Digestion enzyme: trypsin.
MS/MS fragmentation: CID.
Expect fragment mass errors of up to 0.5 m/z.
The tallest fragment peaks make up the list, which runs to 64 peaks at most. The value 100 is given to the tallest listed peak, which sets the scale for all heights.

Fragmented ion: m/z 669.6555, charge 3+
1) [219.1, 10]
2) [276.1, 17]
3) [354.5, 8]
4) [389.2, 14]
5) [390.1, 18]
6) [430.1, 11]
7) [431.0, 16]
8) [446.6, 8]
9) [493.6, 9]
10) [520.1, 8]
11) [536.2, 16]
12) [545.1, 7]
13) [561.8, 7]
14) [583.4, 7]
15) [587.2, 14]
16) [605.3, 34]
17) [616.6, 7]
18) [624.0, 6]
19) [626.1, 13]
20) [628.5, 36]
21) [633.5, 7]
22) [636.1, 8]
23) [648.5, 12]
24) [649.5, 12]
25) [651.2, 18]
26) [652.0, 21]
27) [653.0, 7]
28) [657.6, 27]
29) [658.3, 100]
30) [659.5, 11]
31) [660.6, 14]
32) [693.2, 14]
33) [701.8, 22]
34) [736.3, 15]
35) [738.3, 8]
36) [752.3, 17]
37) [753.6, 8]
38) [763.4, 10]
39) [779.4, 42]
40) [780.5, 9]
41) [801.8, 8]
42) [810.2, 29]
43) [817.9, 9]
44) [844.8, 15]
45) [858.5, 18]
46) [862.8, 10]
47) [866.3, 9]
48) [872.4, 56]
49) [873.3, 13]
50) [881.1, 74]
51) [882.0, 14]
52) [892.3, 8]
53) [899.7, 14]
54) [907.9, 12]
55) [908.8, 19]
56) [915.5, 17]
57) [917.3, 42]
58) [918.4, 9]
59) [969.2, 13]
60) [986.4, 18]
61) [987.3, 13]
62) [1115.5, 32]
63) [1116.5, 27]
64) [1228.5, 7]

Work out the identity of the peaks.
276.1: y2 +TR | 389.2: y3 +L | 536.2: y4 +M(ox) | 779.4: y6 +NE | 390.1: y6(2+) | 892.3: y7 +L | 628.5: y10(2+) +YAE | 701.8: y11(2+) +F | 881.1: y15(2+) | 605.3: b6 | 752.3: b7 +F | 915.5: b8 +Y | 986.4: b9 +A | 493.6: b9(2+) | 1115.5: b10 +E | 1228.5: b11 +L | 736.3: b13(2+) +NE | 866.3: b15(2+) +M(ox)L | 917.3: b16(2+) +T | 587.2: b6-18 | 907.9: b16-18(2+) | 219.1: a2 | 872.4: y15-18(2+) or y15-17(2+) | 780.5: y6+i | 987.3: b9+i | 1116.5: b10+i

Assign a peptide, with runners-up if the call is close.
FVSDGVFYAELNEM(ox)LTR (99%)

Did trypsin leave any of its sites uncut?
None were missed.

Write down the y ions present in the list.
y2, y3, y4, y6, y7, y10, y11 and y15.

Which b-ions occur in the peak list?
b6, b7, b8, b9, b10, b11, b13, b15 and b16.

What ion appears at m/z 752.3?
m/z 752.3 is b7: the first 7 residues (FVSDGVF), charge 1+.